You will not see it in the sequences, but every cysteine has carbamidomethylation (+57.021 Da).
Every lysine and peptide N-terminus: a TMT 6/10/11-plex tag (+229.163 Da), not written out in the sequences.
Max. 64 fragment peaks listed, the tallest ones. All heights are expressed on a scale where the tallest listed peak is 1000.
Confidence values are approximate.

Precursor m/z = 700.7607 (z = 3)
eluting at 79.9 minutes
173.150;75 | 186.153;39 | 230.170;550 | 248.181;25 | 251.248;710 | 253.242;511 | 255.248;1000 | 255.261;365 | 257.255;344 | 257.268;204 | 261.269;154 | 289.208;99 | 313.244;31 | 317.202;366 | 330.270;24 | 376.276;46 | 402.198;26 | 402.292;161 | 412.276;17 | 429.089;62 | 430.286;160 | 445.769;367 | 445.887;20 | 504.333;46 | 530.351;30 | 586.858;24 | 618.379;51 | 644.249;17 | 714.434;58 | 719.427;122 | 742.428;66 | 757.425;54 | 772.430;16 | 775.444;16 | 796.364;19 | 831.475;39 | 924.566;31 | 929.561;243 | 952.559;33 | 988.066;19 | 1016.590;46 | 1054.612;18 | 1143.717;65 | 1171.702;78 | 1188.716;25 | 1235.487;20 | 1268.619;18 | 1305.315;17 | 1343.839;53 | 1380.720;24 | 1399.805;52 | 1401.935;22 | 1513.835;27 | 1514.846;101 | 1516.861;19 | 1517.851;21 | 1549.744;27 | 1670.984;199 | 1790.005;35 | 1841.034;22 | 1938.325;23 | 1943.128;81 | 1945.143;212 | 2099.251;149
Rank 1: SIPTEGKPITNQK
Match probability: 99%
Next best: n/a
Elemental formula: C85[13C]12H165N20[15N]3O27
Calculated mass: 2099.2559 Da
Explained intensity: 31%
Protein: Bleomycin hydrolase (A0A3Q2FWR5)
Location: 54-66
Species: Cyprinodon variegatus
Measured neutral mass: 2099.260 Da
Order taken from the database: P3-E5, G6-K7, P8-I9
Interpreted peaks: {"y1": 376.276, "y2": 504.333, "y3": 618.379, "y4": 719.427, "y6": 929.561, "y8": 1343.839, "y11": 1670.984, "b1": 317.202, "b2": 430.286, "b5": 757.425, "b7": 1171.702, "b2-H2O": 412.276, "a1": 289.208, "a2": 402.292, "a7": 1143.717, "int. PTEGK": 742.428, "whole tag": 230.170}

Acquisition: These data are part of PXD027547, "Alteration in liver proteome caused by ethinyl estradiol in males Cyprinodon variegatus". Material from Cyprinodon variegatus was analysed. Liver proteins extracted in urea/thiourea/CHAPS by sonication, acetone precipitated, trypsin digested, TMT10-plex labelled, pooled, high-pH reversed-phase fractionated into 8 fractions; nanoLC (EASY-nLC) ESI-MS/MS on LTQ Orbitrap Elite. Sample conditions: run type: fraction series; material: liver; sex: male; TMT mix: 5 ethinyl estradiol 100 ng/L pools and 5 solvent control (DMSO) pools; time: 7 days exposure. Digested with trypsin. The instrument was LTQ Orbitrap Elite.